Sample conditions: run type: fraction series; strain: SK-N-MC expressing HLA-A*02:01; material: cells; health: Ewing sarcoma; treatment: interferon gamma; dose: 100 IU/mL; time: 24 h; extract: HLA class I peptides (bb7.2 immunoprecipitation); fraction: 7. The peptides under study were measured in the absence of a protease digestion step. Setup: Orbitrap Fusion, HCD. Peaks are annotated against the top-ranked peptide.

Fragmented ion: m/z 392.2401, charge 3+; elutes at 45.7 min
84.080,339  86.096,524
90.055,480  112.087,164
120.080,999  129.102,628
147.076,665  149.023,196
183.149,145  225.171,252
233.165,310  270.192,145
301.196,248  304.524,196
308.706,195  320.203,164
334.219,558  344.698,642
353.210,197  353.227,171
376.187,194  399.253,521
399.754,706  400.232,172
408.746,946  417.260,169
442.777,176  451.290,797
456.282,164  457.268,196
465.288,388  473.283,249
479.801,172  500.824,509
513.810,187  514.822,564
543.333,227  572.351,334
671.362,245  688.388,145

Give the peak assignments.
90.06 (y1 +A), 147.08 (y2 +G), 270.19 (b2 +RL), 417.26 (b3 +F), 688.39 (b5 +RD), 344.70 (b5^2+), 408.75 (b6^2+ +K), 465.29 (b7^2+ +I), 514.82 (b8^2+ +V), 543.33 (b9^2+ +G), 399.25 (b3-H2O), 400.23 (b3-NH3), 671.36 (b5-NH3), 456.28 (b7-H2O^2+), 84.08 (K-NH3 immonium), 86.10 (L/I immonium), 112.09 (R-NH3 immonium), 120.08 (F immonium)

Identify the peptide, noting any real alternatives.
  RLFRDKIVGA, probability 99%

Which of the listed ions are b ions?
b2, b3, b5, b6, b7, b8 and b9.

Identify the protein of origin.
Cytoplasmic dynein 2 heavy chain 1 (DYNC2H1, Q8NCM8), residues 2533 to 2542.